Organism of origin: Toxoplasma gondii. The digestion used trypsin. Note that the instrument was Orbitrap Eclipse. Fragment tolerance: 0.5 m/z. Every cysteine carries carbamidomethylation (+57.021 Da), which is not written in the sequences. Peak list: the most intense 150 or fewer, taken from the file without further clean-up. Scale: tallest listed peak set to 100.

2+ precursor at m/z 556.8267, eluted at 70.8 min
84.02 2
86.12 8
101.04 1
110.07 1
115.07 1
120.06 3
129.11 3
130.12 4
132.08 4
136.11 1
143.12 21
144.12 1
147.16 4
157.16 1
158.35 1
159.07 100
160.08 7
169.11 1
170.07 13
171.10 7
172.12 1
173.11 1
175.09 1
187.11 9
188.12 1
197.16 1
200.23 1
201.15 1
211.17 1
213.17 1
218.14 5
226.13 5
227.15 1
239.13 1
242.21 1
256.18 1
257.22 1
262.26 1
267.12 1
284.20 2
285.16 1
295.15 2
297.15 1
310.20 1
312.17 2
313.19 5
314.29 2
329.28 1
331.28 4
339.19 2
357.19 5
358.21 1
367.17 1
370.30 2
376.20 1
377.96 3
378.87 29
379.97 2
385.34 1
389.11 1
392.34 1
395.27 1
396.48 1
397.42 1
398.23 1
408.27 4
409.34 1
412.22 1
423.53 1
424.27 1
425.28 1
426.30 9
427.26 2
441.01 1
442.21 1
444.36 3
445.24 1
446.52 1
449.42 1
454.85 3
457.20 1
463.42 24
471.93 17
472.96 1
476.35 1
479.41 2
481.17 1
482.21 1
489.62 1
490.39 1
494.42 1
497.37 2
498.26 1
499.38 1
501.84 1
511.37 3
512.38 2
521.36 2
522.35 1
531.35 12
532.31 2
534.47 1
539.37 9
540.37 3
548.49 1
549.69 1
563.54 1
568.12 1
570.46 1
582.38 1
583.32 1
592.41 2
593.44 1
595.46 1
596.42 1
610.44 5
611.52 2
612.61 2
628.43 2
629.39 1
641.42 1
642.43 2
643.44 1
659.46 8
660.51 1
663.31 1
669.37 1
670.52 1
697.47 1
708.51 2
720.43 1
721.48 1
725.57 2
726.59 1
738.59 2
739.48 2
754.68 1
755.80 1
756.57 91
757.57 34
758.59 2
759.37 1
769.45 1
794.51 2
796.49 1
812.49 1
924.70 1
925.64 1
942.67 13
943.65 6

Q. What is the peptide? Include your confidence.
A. GIWPQSLIAK
Certainty: 99%
Also possible: -

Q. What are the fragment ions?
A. 86.12 = Imm-L/I | 129.11 = y1-H2O | 130.12 = y1-NH3 | 143.12 = a2 | 147.16 = y1 | 159.07 = Imm-W | 171.10 = b2 | 218.14 = y2 | 313.19 = y3-H2O | 331.28 = y3 | 339.19 = b3-H2O | 357.19 = b3 | 358.21 = b3+i | 378.87 = y7^2 | 426.30 = a4 or y4-H2O | 444.36 = y4 | 445.24 = y4+i | 471.93 = y8^2 | 531.35 = y5 | 532.31 = y5+i | 642.43 = y6-NH3 | 643.44 = y6-NH3+i | 659.46 = y6 | 660.51 = y6+i | 738.59 = y7-H2O | 756.57 = y7 | 757.57 = y7+i | 942.67 = y8 | 943.65 = y8+i

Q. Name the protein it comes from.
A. Uncharacterized protein (TGME49_250820, A0A125YIE5), residues 404 to 413.